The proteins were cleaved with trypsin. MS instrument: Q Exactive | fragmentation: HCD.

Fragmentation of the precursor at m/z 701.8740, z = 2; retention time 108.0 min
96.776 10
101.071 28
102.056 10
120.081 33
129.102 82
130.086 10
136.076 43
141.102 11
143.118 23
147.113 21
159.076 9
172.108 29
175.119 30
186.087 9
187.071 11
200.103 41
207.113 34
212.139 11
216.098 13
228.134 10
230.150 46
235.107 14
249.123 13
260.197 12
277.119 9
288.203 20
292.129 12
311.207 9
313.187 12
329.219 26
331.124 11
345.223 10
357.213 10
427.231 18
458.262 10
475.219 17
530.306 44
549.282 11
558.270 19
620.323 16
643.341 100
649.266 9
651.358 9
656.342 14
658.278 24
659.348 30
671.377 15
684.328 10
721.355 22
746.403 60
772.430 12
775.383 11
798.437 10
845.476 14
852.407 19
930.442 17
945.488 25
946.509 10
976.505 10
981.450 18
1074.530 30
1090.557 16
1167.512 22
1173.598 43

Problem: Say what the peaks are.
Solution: immonium E 102.056 | y1-H2O 129.102 | y1-NH3 130.086 | y1 147.113 | b2-H2O 212.139 | b2 230.150 | y2 260.197 | b3-H2O 311.207 | b3 329.219 | internal KVE 357.213 | b4 458.262 | y7 775.383 | y9 945.488 | y10 1074.530 | y11 1173.598

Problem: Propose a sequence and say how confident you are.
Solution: TKVEGIDDADVLK (prob. 99%)

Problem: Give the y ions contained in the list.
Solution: y1, y2, y7, y9, y10 and y11.

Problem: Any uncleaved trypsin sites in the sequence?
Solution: Yes, 1; the enzyme did not cut after K2.

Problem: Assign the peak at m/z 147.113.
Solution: m/z 147.113 is assigned as y1, that is, the last residue (K), charge 1+.

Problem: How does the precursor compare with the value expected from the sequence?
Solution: -1.2 ppm, based on a calculated m/z of 701.8748.